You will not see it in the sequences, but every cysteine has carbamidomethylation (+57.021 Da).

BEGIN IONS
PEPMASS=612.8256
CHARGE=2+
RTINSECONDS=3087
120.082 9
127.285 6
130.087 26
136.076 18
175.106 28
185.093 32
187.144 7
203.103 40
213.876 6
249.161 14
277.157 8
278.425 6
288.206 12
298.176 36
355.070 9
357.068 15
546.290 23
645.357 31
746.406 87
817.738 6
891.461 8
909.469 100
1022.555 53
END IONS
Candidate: TTLYTVEELR (99%)
Modified residues: none
Molecular formula: C54H89N13O19
Error: -2.5 ppm
Share of listed intensity explained: 84%
Bonds covered: 6 of 9
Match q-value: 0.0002
Protein: DNA, SC003 (AO090003000346, Q2ULM8)
Position in protein: 144-153
Protein's organism: Aspergillus oryzae
Precursor neutral mass: 1223.637 Da
Order taken from the database: L9-R10
Peak identities: 136.08 Y immonium | 175.11 a2 | 185.09 b2-H2O | 203.10 b2 | 249.16 LY-CO internal | 277.16 LY internal | 288.21 y2 | 298.18 b3-H2O | 546.29 y4 | 645.36 y5 | 746.41 y6 | 891.46 y7-H2O | 909.47 y7 | 1022.56 y8

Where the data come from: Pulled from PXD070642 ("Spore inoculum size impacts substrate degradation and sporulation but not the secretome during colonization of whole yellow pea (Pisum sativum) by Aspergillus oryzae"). Organisms in this study: Lathyrus oleraceus and Aspergillus oryzae RIB40. The sample: material: aqueous extract of colonized pea; time: 7 days; medium: whole yellow pea (solid-state fermentation). The protease used was trypsin. Instrument = Orbitrap Exploris 480.